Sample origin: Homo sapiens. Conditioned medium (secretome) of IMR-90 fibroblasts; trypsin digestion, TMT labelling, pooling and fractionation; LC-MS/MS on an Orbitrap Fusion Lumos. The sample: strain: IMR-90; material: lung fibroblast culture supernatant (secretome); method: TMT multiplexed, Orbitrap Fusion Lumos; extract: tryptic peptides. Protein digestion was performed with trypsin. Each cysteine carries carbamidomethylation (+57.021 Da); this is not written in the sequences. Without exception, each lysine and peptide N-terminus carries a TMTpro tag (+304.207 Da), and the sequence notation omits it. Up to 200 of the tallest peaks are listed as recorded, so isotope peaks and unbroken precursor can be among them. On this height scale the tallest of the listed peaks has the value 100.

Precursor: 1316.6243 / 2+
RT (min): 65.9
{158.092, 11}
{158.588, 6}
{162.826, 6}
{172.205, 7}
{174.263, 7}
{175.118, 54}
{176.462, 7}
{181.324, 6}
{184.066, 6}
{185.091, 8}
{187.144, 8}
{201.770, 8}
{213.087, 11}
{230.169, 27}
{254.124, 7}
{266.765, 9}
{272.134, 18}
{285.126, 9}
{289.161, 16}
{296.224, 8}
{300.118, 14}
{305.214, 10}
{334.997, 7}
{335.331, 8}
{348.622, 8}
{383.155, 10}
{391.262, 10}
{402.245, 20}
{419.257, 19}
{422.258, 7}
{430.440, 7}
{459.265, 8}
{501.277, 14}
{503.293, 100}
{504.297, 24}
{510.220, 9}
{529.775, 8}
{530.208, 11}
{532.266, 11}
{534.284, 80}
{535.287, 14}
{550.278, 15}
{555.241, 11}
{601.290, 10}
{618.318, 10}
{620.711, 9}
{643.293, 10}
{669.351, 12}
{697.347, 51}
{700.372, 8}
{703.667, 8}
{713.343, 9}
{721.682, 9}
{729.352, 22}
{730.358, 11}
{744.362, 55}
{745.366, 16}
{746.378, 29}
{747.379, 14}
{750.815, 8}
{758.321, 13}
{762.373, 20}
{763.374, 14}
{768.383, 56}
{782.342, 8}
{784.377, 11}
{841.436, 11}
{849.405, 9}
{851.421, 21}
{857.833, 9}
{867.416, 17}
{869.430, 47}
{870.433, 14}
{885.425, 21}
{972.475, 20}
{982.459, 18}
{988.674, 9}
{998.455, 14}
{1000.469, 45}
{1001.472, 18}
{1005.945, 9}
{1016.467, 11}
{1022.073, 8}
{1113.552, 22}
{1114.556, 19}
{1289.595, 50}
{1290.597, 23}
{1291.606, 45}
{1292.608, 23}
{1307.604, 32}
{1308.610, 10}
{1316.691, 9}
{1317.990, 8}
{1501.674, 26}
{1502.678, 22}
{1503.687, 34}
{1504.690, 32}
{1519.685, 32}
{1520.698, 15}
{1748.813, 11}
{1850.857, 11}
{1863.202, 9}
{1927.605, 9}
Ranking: {"NDYATMLP[+15.9949]DSTEIDQDTINR": "60%", "NDYATM[+15.9949]LPDSTEIDQDTINR": "40%"}
Source protein: Collagen alpha-2(VI) chain (COL6A2, P12110); Location: 214-233; Species: Homo sapiens; Measured neutral mass: 2631.234 Da
Peak identities (best match):
175.118  y1 +R
289.161  y2 +N
402.245  y3 +I
503.293  y4 +T
618.318  y5 +D
746.378  y6 +Q
1291.606  y11
1519.685  y13 +P[+15.9949]D
419.257  b1 +N
534.284  b2 +D
697.347  b3 +Y
768.383  b4 +A
869.430  b5 +T
1000.469  b6 +M
1113.552  b7 +L
158.092  y1-NH3
272.134  y2-NH3
601.290  y5-NH3
729.352  y6-NH3
1501.674  y13-H2O
851.421  b5-H2O
982.459  b6-H2O
391.262  a1
669.351  a3
841.436  a5
972.475  a6
1307.604  parent-H2O++
305.214  whole tag
504.297  y4 13C
535.287  b2 13C
730.358  y6-NH3 13C
747.379  y6 13C
870.433  b5 13C
1001.472  b6 13C
1114.556  b7 13C
1292.608  y11 13C
1502.678  y13-H2O 13C
1503.687  y13-H2O 13C2
1504.690  y13-H2O 13C3
1520.698  y13 13C